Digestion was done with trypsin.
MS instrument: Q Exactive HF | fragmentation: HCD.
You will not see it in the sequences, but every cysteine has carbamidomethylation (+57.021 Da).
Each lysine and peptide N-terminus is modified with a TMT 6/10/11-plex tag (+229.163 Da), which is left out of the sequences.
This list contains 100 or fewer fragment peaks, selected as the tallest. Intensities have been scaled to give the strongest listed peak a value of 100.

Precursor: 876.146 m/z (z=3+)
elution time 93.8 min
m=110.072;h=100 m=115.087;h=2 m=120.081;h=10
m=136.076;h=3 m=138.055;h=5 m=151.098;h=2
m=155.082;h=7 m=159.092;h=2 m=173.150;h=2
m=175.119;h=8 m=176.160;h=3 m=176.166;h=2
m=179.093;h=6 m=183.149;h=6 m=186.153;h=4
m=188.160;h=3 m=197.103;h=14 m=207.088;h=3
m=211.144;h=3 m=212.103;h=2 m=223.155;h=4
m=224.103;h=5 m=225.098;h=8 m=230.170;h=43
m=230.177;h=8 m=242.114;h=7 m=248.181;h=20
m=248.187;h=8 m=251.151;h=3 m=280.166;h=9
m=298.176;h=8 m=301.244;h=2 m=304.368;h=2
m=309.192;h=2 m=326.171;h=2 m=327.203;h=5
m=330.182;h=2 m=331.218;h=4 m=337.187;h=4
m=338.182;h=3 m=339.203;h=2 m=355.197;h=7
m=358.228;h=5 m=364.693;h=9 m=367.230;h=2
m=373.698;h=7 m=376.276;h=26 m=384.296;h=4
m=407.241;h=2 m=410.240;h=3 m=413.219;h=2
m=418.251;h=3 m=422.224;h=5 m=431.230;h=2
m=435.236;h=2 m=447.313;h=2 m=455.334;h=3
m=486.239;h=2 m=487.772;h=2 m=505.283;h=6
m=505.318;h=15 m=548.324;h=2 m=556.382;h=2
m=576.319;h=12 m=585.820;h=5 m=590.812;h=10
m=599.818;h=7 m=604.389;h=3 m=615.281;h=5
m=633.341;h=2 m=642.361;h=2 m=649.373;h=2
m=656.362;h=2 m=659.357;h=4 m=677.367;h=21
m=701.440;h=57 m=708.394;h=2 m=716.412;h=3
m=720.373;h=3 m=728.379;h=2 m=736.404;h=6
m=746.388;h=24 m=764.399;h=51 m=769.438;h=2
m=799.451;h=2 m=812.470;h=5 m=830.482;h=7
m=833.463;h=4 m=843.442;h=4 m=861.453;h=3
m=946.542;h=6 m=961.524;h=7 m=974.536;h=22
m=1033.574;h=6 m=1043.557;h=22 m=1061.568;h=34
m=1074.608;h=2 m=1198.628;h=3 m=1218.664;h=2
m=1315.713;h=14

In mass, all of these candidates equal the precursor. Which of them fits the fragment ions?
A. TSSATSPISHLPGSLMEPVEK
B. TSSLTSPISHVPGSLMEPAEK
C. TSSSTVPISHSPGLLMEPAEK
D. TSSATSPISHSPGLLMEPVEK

The answer is A.

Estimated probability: 99%
Annotation:
- H immonium, 110.07
- y4, 701.44
- b6, 764.40
- whole tag, 230.17
- b9, 1061.57
- y1, 376.28
- b6-H2O, 746.39
- b8, 974.54
- b9-H2O, 1043.56
- b5, 677.37
- y2, 505.32
- y10, 1315.71
- internal SH-CO, 197.10
- b4, 576.32
- b10-H2O^2+, 590.81
- internal SPI-H2O, 280.17
- internal SH, 225.10
- internal SPI, 298.18
- y5, 830.48
- b10^2+, 599.82
- internal PGS, 242.11
- y6, 961.52
- internal PG, 155.08
- internal LPGS, 355.20
- internal PI-CO, 183.15
- a8, 946.54
- a9, 1033.57
- a6, 736.40
- b3, 505.28
- y5-H2O, 812.47
- internal PGSLME, 615.28
- internal PGS-H2O, 224.10
- b5-H2O, 659.36
- b7-H2O, 843.44
- b15^2+, 833.46
- b1, 331.22
- internal HL-CO, 223.16
- internal ISH, 338.18
- b10, 1198.63
- b7, 861.45
- internal PI, 211.14
- y3, 604.39
- internal HL, 251.15
- b2, 418.25
- internal SH-H2O, 207.09
- y7, 1074.61
- a5, 649.37
- internal PGSLM, 486.24
- a4, 548.32
- y9, 1218.66
- b11^2+, 656.36
- internal PISH, 435.24
- internal EPV, 326.17